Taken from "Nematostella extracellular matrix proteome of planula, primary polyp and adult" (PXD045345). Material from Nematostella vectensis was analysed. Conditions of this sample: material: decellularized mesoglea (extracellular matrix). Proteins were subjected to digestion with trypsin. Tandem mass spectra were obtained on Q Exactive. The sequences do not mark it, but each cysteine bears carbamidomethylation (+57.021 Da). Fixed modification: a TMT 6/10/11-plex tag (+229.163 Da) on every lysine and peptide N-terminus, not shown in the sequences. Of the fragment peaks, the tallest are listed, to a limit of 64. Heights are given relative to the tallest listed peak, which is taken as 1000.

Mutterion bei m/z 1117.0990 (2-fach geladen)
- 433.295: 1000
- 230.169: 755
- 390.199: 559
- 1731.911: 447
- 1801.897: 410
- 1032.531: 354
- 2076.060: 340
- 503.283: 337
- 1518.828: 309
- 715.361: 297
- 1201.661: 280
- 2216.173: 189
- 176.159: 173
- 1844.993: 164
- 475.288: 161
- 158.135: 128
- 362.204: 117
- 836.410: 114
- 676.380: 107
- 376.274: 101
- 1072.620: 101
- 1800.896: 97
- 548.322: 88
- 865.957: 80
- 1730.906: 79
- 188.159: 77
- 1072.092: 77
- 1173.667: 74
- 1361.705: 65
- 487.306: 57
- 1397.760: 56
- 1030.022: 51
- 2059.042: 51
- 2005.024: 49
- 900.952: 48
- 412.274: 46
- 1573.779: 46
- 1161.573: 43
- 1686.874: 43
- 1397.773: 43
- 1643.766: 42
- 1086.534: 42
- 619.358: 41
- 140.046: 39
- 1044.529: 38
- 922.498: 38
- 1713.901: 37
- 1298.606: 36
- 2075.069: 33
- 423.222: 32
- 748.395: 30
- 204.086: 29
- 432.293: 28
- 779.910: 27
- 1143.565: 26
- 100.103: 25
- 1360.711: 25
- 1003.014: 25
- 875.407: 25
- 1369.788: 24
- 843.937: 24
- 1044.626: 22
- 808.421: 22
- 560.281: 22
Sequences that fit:
1. CLPDKEPVCGADGK	very high, 99%
PTMs: only the fixed ones; Theoretical neutral mass: 2232.1851 Da; Matched intensity: 64%; Bond coverage: 11 of 13; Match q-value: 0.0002; Taxon: Nematostella vectensis; Observed mass: 2232.183 Da
What each peak is: 230.169 cleaved tag; 362.204 a1; 376.274 y1; 390.199 b1; 433.295 y2; 475.288 a2; 487.306 KE internal; 503.283 b2; 548.322 y3; 619.358 y4; 676.380 y5; 715.361 b4; 808.421 y11-H2O^2; 836.410 y6; 865.957 y12^2; 900.952 b12^2; 922.498 y13^2; 1032.531 y8; 1044.626 a5; 1072.620 b5; 1143.565 y9-H2O; 1161.573 y9; 1173.667 a6; 1201.661 b6; 1369.788 a8; 1397.773 b8; 1518.828 y10; 1730.906 y12; 1800.896 b12